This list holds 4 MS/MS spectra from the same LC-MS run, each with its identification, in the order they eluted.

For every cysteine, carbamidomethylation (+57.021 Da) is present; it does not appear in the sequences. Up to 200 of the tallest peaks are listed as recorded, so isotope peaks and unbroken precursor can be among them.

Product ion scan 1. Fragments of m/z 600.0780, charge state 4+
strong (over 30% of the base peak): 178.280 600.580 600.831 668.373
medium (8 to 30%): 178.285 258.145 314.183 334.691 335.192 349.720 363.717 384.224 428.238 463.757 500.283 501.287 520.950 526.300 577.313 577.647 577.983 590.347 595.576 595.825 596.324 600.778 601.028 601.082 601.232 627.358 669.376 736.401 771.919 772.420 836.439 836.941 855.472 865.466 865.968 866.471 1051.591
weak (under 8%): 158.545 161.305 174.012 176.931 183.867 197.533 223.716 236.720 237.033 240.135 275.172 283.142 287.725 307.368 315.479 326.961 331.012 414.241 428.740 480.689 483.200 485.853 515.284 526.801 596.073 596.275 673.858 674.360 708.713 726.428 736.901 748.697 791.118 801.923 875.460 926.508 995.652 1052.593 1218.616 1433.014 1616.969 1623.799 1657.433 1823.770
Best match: VRKQDVEAYEKPASKPAPQQK
Confidence in the match: 90%
Peak labels: 258.15 (y2-NH3) | 275.17 (y2) | 314.18 (b5^2) | 334.69 (y6^2) | 335.19 (y6^2+i) | 363.72 (b6^2) | 384.22 (internal KPAS) | 428.24 (b7^2) | 428.74 (b7^2+i) | 463.76 (b8^2) | 500.28 (y4) | 501.29 (y4+i) | 526.30 (y10^2) | 526.80 (y10^2+i) | 577.31 (b15^3) | 577.65 (b15^3+i) | 577.98 (b15^3+2i) | 590.35 (y11^2) | 595.58 (precursor-H2O^4) | 595.83 (precursor-NH3^4) | 596.07 (precursor-NH3^4+i) | 596.32 (precursor-NH3^4+2i) | 627.36 (b5) | 668.37 (y6) | 669.38 (y6+i) | 673.86 (b11^2) | 674.36 (b11^2+i) | 726.43 (b6) | 736.40 (y13^2) | 736.90 (y13^2+i) | 771.92 (y14^2) | 772.42 (y14^2+i) | 836.44 (y15^2) | 836.94 (y15^2+i) | 855.47 (b7) | 865.47 (b15^2) | 865.97 (b15^2+i) | 866.47 (b15^2+2i) | 926.51 (b8) | 1051.59 (y10) | 1052.59 (y10+i) | 1218.62 (b10)

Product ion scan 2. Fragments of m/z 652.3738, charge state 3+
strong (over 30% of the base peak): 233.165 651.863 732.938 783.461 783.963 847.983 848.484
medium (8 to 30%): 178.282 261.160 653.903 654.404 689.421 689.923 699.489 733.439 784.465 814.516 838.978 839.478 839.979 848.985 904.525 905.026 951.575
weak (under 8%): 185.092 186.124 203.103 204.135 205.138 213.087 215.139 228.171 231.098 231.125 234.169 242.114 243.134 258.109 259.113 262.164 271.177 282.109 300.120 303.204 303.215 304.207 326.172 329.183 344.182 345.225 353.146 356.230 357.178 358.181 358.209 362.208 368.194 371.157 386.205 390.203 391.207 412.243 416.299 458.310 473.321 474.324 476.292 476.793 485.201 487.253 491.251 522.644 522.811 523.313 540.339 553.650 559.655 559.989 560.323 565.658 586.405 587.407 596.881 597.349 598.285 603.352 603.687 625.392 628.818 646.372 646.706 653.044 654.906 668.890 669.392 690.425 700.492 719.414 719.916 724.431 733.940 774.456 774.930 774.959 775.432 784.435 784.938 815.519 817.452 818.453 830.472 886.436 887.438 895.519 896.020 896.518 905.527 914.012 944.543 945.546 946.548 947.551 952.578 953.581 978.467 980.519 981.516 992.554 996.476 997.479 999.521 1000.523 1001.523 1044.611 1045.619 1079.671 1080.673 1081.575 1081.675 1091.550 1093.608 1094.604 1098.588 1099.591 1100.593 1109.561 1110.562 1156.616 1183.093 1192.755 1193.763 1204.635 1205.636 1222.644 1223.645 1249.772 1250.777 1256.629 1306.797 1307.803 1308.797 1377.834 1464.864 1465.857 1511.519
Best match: FLETSAGGLKHDIIGLRK
Confidence in the match: 99%
Peak labels: 203.10 (internal ET-CO) | 213.09 (internal ET-H2O) | 215.14 (internal LE-CO) | 231.10 (internal ET) | 233.17 (a2) | 234.17 (a2+i) | 243.13 (internal LE) | 261.16 (b2) | 262.16 (b2+i) | 303.22 (y2) | 326.17 (internal LET-H2O) | 344.18 (internal LET) | 356.23 (internal GGLK) | 362.21 (a3) | 390.20 (b3) | 391.21 (b3+i) | 416.30 (y3) | 473.32 (y4) | 474.32 (y4+i) | 476.29 (y8^2) | 476.79 (y8^2+i) | 491.25 (b4) | 522.64 (y15^3) | 540.34 (y9^2) | 565.66 (y16^3) | 586.41 (y5) | 587.41 (y5+i) | 596.88 (y10^2) | 603.35 (y17^3) | 603.69 (y17^3+i) | 625.39 (y11^2) | 628.82 (b12^2) | 646.37 (precursor-H2O^3) | 646.71 (precursor-H2O^3+i) | 689.42 (y13^2) | 689.92 (y13^2+i) | 690.43 (y13^2+2i) | 699.49 (y6) | 700.49 (y6+i) | 724.43 (y14-NH3^2) | 732.94 (y14^2) | 733.44 (y14^2+i) | 733.94 (y14^2+2i) | 774.46 (y15-H2O^2) | 774.96 (y15-H2O^2+i) | 783.46 (y15^2) | 783.96 (y15^2+i) | 784.47 (y15^2+2i) | 814.52 (y7) | 815.52 (y7+i) | 838.98 (y16-H2O^2) | 839.48 (y16-H2O^2+i) | 839.98 (y16-H2O^2+2i) | 847.98 (y16^2) | 848.48 (y16^2+i) | 848.99 (y16^2+2i) | 895.52 (y17-H2O^2) | 896.02 (y17-NH3^2) | 896.52 (y17-NH3^2+i) | 904.53 (y17^2) | 905.03 (y17^2+i) | 905.53 (y17^2+2i) | 951.58 (y8) | 952.58 (y8+i) | 953.58 (y8+2i) | 1079.67 (y9) | 1080.67 (y9+i) | 1081.68 (y9+2i) | 1192.76 (y10) | 1193.76 (y10+i) | 1249.77 (y11) | 1250.78 (y11+i) | 1256.63 (b12) | 1306.80 (y12) | 1307.80 (y12+i) | 1308.80 (y12+2i) | 1377.83 (y13) | 1464.86 (y14) | 1465.86 (y14+i)

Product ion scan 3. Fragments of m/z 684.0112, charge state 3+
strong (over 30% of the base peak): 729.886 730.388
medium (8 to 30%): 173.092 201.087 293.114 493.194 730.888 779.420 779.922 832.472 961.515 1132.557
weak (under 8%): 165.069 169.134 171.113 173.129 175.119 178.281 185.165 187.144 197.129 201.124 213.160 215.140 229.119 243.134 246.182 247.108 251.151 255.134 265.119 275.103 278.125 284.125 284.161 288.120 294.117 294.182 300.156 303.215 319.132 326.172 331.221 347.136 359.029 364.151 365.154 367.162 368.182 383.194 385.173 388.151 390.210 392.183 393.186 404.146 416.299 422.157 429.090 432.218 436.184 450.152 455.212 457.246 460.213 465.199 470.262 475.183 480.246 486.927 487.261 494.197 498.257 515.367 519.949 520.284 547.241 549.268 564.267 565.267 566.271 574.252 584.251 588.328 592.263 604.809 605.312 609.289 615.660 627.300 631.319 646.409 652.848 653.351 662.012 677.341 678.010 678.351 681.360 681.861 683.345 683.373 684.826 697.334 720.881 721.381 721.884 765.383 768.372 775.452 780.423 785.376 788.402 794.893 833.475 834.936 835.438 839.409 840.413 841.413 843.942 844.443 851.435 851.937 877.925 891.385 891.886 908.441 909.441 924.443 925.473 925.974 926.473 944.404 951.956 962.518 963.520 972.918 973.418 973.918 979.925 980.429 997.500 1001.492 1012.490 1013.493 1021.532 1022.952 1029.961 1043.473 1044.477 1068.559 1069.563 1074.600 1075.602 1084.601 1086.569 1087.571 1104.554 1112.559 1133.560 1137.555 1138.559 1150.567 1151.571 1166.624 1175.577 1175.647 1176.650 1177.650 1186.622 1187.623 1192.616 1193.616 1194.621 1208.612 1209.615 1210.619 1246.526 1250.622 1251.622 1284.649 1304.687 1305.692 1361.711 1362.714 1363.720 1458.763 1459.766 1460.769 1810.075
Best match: AEYEVPGETIEGEMVLKR
Confidence in the match: 99%
Peak labels: 169.13 (internal VP-CO) | 173.09 (a2) | 175.12 (y1) | 185.17 (internal VL-CO) | 187.14 (internal TI-CO) | 197.13 (internal VP) | 201.09 (b2) | 201.12 (internal EV-CO) | 213.16 (internal VL) | 215.14 (internal TI) | 229.12 (internal EV) | 243.13 (internal IE) | 265.12 (internal EY-CO) | 275.10 (internal EY-H2O) | 284.13 (internal PGE) | 288.12 (internal GET) | 293.11 (internal EY) | 294.12 (internal EY+i) | 300.16 (internal IEG) | 303.22 (y2) | 326.17 (internal EVP) | 364.15 (b3) | 365.15 (b3+i) | 383.19 (internal EVPG) | 385.17 (internal PGET) | 392.18 (internal YEV) | 393.19 (internal YEV+i) | 404.15 (internal EYE-H2O) | 416.30 (y3) | 422.16 (internal EYE) | 465.20 (a4) | 475.18 (b4-H2O) | 493.19 (b4) | 494.20 (b4+i) | 498.26 (internal PGETI) | 515.37 (y4) | 564.27 (a5) | 574.25 (b5-H2O) | 588.33 (y10^2) | 592.26 (b5) | 627.30 (internal PGETIE) | 646.41 (y5) | 652.85 (y11^2) | 653.35 (y11^2+i) | 678.01 (precursor-H2O^3) | 678.35 (precursor-H2O^3+i) | 681.36 (y12^2) | 681.86 (y12^2+i) | 720.88 (y13-H2O^2) | 721.38 (y13-H2O^2+i) | 721.88 (y13-H2O^2+2i) | 729.89 (y13^2) | 730.39 (y13^2+i) | 730.89 (y13^2+2i) | 775.45 (y6) | 779.42 (y14^2) | 779.92 (y14^2+i) | 780.42 (y14^2+2i) | 832.47 (y7) | 833.48 (y7+i) | 834.94 (y15-H2O^2) | 835.44 (y15-H2O^2+i) | 843.94 (y15^2) | 844.44 (y15^2+i) | 925.47 (y16^2) | 925.97 (y16^2+i) | 926.47 (y16^2+2i) | 961.52 (y8) | 962.52 (y8+i) | 963.52 (y8+2i) | 1074.60 (y9) | 1075.60 (y9+i) | 1175.65 (y10) | 1176.65 (y10+i) | 1177.65 (y10+2i) | 1304.69 (y11) | 1305.69 (y11+i) | 1361.71 (y12) | 1362.71 (y12+i) | 1363.72 (y12+2i) | 1458.76 (y13) | 1459.77 (y13+i) | 1460.77 (y13+2i)

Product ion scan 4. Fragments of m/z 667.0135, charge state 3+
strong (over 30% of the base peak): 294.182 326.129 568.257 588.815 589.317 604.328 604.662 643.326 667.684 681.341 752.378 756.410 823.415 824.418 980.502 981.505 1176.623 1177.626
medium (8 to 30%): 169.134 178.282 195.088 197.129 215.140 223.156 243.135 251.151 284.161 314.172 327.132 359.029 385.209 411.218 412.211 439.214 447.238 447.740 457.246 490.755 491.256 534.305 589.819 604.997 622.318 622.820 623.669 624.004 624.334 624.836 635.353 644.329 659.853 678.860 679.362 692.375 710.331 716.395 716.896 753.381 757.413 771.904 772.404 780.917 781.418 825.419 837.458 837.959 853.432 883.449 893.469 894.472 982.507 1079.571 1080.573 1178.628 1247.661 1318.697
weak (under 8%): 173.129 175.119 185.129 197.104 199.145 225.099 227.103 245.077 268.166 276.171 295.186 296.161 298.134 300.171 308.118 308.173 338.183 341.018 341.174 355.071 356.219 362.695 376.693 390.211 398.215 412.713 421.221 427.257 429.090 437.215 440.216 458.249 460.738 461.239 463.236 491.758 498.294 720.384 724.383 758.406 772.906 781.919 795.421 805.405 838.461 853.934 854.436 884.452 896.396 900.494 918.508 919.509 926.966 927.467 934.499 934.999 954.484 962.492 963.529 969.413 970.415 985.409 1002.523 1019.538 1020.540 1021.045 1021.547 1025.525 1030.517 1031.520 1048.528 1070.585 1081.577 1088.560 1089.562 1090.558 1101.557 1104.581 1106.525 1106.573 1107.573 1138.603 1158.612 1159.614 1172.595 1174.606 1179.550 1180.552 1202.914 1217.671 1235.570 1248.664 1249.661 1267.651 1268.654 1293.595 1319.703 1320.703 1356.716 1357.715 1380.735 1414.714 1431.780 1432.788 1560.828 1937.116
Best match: MGHIELAAPVSHIWYFK
Confidence in the match: 99%
Peak labels: 169.13 (internal PV-CO) | 185.13 (internal LA) | 195.09 (internal GH) | 197.10 (internal SH-CO) | 197.13 (internal PV) | 215.14 (internal IE-CO) | 223.16 (internal HI-CO) | 225.10 (internal SH) | 243.14 (internal IE) | 251.15 (internal HI) | 268.17 (internal APV) | 276.17 (y2-H2O) | 284.16 (internal PVS) | 294.18 (y2) | 295.19 (y2+i) | 296.16 (internal ELA-H2O) | 298.13 (a3) | 300.17 (internal IW) | 308.12 (b3-H2O) | 308.17 (internal GHI) | 314.17 (internal ELA) | 326.13 (b3) | 327.13 (b3+i) | 338.18 (internal SHI) | 341.17 (b6^2) | 356.22 (internal IEL) | 376.69 (b7^2) | 385.21 (internal ELAA) | 411.22 (a4) | 412.21 (b8^2) | 412.71 (b8^2+i) | 421.22 (internal PVSH) | 427.26 (internal IELA) | 437.22 (internal GHIE) | 439.21 (b4) | 440.22 (b4+i) | 447.24 (y6^2) | 447.74 (y6^2+i) | 457.25 (y3) | 458.25 (y3+i) | 460.74 (b9^2) | 461.24 (b9^2+i) | 463.24 (internal IWY) | 490.76 (y7^2) | 491.26 (y7^2+i) | 491.76 (y7^2+2i) | 534.31 (internal PVSHI) | 568.26 (b5) | 588.82 (y9^2) | 589.32 (y9^2+i) | 589.82 (y9^2+2i) | 604.33 (y15^3) | 604.66 (y15^3+i) | 605.00 (y15^3+2i) | 622.32 (b12^2) | 622.82 (b12^2+i) | 624.33 (y10^2) | 624.84 (y10^2+i) | 643.33 (y4) | 644.33 (y4+i) | 659.85 (y11^2) | 678.86 (b13^2) | 679.36 (b13^2+i) | 681.34 (b6) | 716.40 (y12^2) | 716.90 (y12^2+i) | 720.38 (internal PVSHIW) | 724.38 (a7) | 752.38 (b7) | 753.38 (b7+i) | 756.41 (y5) | 757.41 (y5+i) | 771.90 (b14^2) | 772.40 (b14^2+i) | 772.91 (b14^2+2i) | 780.92 (y13^2) | 781.42 (y13^2+i) | 781.92 (y13^2+2i) | 795.42 (a8) | 805.41 (b8-H2O) | 823.42 (b8) | 824.42 (b8+i) | 825.42 (b8+2i) | 837.46 (y14^2) | 837.96 (y14^2+i) | 838.46 (y14^2+2i) | 853.43 (b15^2) | 853.93 (b15^2+i) | 854.44 (b15^2+2i) | 893.47 (y6) | 894.47 (y6+i) | 926.97 (b16^2) | 927.47 (b16^2+i) | 934.50 (y16^2) | 935.00 (y16^2+i) | 962.49 (y7-H2O) | 980.50 (y7) | 981.51 (y7+i) | 982.51 (y7+2i) | 1019.54 (b10) | 1020.54 (b10+i) | 1021.55 (b10+2i) | 1079.57 (y8) | 1080.57 (y8+i) | 1081.58 (y8+2i) | 1088.56 (b11-H2O) | 1089.56 (b11-H2O+i) | 1090.56 (b11-H2O+2i) | 1106.57 (b11) | 1107.57 (b11+i) | 1158.61 (y9-H2O) | 1159.61 (y9-H2O+i) | 1176.62 (y9) | 1177.63 (y9+i) | 1178.63 (y9+2i) | 1247.66 (y10) | 1248.66 (y10+i) | 1249.66 (y10+2i) | 1318.70 (y11) | 1319.70 (y11+i) | 1320.70 (y11+2i) | 1356.72 (b13) | 1357.72 (b13+i) | 1431.78 (y12) | 1432.79 (y12+i) | 1560.83 (y13)

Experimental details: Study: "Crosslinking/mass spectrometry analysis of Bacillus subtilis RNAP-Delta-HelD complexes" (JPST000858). Experimental condition: organism: Bacillus subtilis; material: purified RNA polymerase complex; genotype: RNAP from helD and rpoE (delta) deletion strain; treatment: HelD added; extract: SEC-enriched crosslinked peptides; fraction: SEC fraction 8. The digestion used trypsin. The mass spectrometer was Orbitrap Fusion Lumos.